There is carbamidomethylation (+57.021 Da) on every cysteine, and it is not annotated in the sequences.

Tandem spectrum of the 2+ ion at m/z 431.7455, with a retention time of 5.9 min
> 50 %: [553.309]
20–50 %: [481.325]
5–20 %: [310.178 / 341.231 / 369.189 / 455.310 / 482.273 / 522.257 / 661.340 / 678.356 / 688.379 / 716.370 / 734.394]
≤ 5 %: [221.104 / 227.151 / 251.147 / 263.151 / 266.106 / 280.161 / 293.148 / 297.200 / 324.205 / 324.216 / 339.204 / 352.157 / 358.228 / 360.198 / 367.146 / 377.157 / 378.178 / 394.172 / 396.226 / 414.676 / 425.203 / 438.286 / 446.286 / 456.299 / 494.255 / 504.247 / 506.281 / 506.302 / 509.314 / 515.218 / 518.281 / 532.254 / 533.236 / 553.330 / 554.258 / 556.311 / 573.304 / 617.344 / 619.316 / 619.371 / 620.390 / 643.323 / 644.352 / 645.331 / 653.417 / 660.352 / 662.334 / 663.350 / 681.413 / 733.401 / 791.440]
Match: AIRPDYK
Confidence in the match: near certain, 99%
Other contenders: none found
Theoretical neutral mass: 861.4709 Da; Matched intensity: 64%; Backbone bonds with an ion: 6 of 6; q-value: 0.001; Measured neutral mass: 861.476 Da; Stretches of unproven order: none
Peak identities:
- 553.309: b(5)+
- 678.356: y(5)+
- 341.231: b(3)+
- 310.178: y(2)+
- 482.273: IRPD internal
- 661.340: y(5)-NH3+
- 688.379: a(6)+
- 522.257: y(4)+
- 716.370: b(6)+
- 369.189: RPD internal
- 791.440: y(6)+
- 660.352: y(5)-H2O+
- 532.254: RPDY internal
- 324.205: b(3)-NH3+
- 425.203: y(3)+
- 504.247: y(4)-H2O+
- 438.286: b(4)+
- 293.148: y(2)-NH3+
- 396.226: y(6)++

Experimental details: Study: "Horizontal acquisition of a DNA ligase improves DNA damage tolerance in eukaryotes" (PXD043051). This one is from Adineta vaga. Sample conditions: material: whole animal soluble protein extract. Digestion was done with trypsin. Acquisition instrument: timsTOF Pro.